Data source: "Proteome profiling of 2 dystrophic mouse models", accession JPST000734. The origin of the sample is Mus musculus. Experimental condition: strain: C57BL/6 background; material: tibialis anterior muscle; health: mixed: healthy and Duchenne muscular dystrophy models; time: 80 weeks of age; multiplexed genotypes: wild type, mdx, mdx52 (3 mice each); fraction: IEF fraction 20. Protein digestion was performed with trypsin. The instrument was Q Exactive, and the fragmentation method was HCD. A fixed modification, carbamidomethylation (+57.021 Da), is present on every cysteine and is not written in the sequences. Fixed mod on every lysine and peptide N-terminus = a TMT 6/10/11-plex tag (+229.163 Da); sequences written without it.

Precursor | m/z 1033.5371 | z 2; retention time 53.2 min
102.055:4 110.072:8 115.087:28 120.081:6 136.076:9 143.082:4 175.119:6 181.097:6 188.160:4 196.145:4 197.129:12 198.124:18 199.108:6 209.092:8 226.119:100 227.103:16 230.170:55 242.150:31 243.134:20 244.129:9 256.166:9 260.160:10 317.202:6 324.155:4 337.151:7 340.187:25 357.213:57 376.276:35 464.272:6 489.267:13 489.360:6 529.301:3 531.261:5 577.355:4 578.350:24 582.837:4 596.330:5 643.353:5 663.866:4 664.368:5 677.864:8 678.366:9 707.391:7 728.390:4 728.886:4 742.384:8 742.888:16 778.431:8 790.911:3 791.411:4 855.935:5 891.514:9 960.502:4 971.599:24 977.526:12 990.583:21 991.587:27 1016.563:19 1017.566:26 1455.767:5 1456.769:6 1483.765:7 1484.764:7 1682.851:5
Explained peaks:
y(2) +QI	260.160
y(3) +P	357.213
b(1) +S	317.202
b(2) +F	464.272
b(3) +L	577.355
b(6) +RED	977.526
b(8)++ +TL	596.330
b(9)++ +Y	677.864
b(10) +E	1483.765
b(10)++	742.384
b(11)++ +P	790.911
y(2)-H2O	242.150
y(2)-NH3	243.134
y(3)-NH3	340.187
b(6)-NH3	960.502
a(10)	1455.767
PEP internal	324.155
imm E	102.055
imm F	120.081
imm Y	136.076
intact tag	230.170
b(9)++ isotope	678.366
b(11)++ isotope	791.411
a(10) isotope	1456.769
b(10) isotope	1484.764
Sequence: SFLREDTLYEPEPQI - high
Mods: only the fixed ones
Mass error: +1.2 ppm
From protein: Inositol polyphosphate 5-phosphatase K (Inpp5k, Q8C5L6)
Location: 454-468
Order not shown by the fragments: R4-D6, T7-L8, Q14-I15